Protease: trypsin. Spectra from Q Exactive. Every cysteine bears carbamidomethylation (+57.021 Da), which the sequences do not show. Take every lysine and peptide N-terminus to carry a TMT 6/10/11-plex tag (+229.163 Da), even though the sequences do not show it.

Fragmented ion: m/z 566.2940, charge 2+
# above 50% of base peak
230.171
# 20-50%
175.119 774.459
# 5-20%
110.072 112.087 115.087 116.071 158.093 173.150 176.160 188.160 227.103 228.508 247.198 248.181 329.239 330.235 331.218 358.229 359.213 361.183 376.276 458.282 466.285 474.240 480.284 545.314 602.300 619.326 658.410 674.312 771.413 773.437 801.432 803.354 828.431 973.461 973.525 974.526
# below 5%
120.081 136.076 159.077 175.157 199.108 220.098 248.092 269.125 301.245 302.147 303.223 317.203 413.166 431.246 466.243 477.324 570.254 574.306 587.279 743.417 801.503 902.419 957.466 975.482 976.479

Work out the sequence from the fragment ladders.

Converting the precursor at m/z 566.2940 (2+) to neutral mass gives 1130.573 Da.

The y ladder begins at 19.018 (water plus a proton) and is read from the C-terminus:
y1 175.119: +156.101 = R
y ion 361.183: +186.064 = a gap, perhaps W, or A + D, or E + G
y ion 587.279: +226.096 = a gap, perhaps E + P
y ion 674.312: +87.033 = S
y ion 803.354: +129.042 = E
Going from the last y ion to the whole peptide (MH+): 328.23 = V with the terminal +229.16

From a start of one proton (1.007), the b ions read from the N-terminal end:
b1 329.239: +328.232 = V with the terminal +229.16
b2 458.282: +129.043 = E
b3 545.314: +87.032 = S
b5 771.413: +226.099 = a gap, perhaps E + P
b6 828.431: +57.018 = G
b7 957.466: +129.035 = E
Step from the last b ion to MH+ less water: 156.10 = R

Combined: VES[226.099 Da]GER. These steps give only the mass of each gap.

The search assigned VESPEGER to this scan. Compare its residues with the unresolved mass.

226.099 = PE (calculated 226.095)
Its calculated mass is 1130.577 Da, and the precursor gives 1130.573.

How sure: 0.99
Assignments: 230.171 (tag ion), 175.119 (y1), 158.093 (y1-NH3), 545.314 (b3), 458.282 (b2), 674.312 (y6), 112.087 (R-NH3 immonium), 361.183 (y3), 329.239 (b1), 771.413 (b5), 803.354 (y7), 828.431 (b6), 743.417 (a5), 301.245 (a1), 413.166 (int PEGE), 570.254 (y5-NH3), 587.279 (y5), 957.466 (b7)